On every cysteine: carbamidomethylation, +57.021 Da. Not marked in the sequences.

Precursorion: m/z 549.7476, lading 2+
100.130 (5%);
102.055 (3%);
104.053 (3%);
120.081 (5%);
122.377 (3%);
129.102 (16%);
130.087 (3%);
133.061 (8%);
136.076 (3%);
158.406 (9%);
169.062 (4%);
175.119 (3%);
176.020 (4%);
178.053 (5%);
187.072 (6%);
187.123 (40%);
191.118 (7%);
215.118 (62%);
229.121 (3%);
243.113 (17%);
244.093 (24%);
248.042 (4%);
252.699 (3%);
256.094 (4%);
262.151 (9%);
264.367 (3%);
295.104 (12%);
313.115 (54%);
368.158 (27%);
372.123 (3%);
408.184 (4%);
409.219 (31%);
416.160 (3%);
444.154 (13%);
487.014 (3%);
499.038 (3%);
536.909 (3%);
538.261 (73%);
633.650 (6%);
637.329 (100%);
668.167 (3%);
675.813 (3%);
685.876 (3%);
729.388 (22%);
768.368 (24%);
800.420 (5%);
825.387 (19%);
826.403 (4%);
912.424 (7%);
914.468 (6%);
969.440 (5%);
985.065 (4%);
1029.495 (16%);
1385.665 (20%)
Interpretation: EGSGMVEFSR
Probability: 0.99
Alternatives: none
Modified residues: none
Formula: C45H71N13O17S
Explained intensity: 50%
Backbone bonds with an ion: 9 of 9
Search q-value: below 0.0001
From protein: 1-deoxy-D-xylulose-5-phosphate synthase (dxs, Q8XE76)
Order not fixed by the main ion series: none
Peak assignments: 175.119 y1; 262.151 y2; 409.219 y3; 538.261 y4; 637.329 y5; 768.368 y6; 825.387 y7; 912.424 y8; 969.440 y9; 187.072 b2; 169.062 b2-H2O; 256.094 b3-H2O; 313.115 b4-H2O; 444.154 b5-H2O; 102.055 a1; 104.053 immonium M; 120.081 immonium F

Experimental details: Sample from Escherichia coli. The study asks which proteins localize E. coli mRNAs to the cell poles. Polar transcripts tagged with MS2 binding sites, or an untagged binding-site control, were expressed in a minicell-producing strain. Proteins bound to MS2-GFP were pulled down from purified minicells with anti-GFP and identified by LC-MS/MS. Conditions of this sample: strain: chi1488 (minicell-producing); material: minicells (cell poles); extract: anti-GFP pull-down of MS2-GFP-bound RNA, on-bead tryptic digest. Protease: trypsin. Tandem mass spectra were obtained on Q Exactive Plus. Peaks come from MaxQuant's processed lists, in which most multiply charged fragments are given as 1+.